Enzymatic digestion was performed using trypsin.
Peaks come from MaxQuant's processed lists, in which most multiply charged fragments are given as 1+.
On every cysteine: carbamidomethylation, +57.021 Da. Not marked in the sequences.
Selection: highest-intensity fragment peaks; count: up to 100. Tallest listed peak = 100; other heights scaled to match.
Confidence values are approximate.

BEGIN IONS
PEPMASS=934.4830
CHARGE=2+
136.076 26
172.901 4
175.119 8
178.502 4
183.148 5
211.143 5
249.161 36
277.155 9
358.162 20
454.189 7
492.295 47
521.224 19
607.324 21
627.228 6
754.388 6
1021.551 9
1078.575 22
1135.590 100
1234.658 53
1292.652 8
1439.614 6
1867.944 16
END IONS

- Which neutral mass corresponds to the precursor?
  The m/z less the proton mass (1.00728), all multiplied by 2, is 1866.951 Da.

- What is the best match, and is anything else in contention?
  #1 YIEDLVGGPAVFDGFIR | 99%

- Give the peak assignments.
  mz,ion
1135.590,y11
1234.658,y12
492.295,y4
249.161,a2
136.076,Y immonium
1078.575,y10
607.324,y5
358.162,int IED
521.224,b4
1021.551,y9
277.155,b2
175.119,y1
754.388,y6